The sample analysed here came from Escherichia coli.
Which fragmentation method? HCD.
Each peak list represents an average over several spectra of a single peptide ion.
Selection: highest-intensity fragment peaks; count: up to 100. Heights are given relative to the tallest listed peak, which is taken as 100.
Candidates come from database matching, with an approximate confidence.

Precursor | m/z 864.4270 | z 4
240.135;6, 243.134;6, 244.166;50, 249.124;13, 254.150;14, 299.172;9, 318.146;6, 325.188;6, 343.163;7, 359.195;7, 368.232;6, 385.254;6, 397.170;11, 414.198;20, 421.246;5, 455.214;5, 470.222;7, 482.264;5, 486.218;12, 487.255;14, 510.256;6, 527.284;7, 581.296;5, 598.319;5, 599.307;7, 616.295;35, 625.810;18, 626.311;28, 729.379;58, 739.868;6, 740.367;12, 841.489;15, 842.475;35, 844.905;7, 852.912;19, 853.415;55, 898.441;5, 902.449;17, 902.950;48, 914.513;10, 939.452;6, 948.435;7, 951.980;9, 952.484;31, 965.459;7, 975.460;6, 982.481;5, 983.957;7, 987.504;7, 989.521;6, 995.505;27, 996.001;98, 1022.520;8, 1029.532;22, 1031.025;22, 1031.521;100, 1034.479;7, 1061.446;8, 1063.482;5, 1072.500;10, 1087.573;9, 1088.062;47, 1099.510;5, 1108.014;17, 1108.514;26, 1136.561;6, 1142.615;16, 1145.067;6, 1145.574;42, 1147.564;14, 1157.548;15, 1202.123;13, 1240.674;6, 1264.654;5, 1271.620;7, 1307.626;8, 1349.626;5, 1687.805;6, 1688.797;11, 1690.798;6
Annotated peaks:
244.166 → y(2) +PK
359.195 → y(3) +D
487.255 → y(4) +Q
616.295 → y(5) +E
729.379 → y(6) +L
842.475 → y(7) +I
1240.674 → y(11)
249.124 → b(2) +FT
1061.446 → b(10)
1072.500 → b(20)^2+
1108.014 → b(21)^2+ +A
1157.548 → b(22)^2+ +V
1271.620 → b(24)^2+ +LD
470.222 → y(4)-NH3
318.146 → b(3)-H2O
1063.482 → b(20)-H2O^2+
1099.510 → b(21)-NH3^2+
486.218 → LEQD internal
1108.514 → b(21)^2+ iso1
Matches:
1. FTSESVSEGHPDKIADQISDAVLDAILEQDPK, probability 0.90
Modified residues: none | Molecular formula: C149H236N38O56 | Monoisotopic mass: 3453.6787 Da | Bond coverage: 12 of 31 | Stretches of unproven order: F1-T2, S3-H10, P11-D20, L23-D24, P31-K32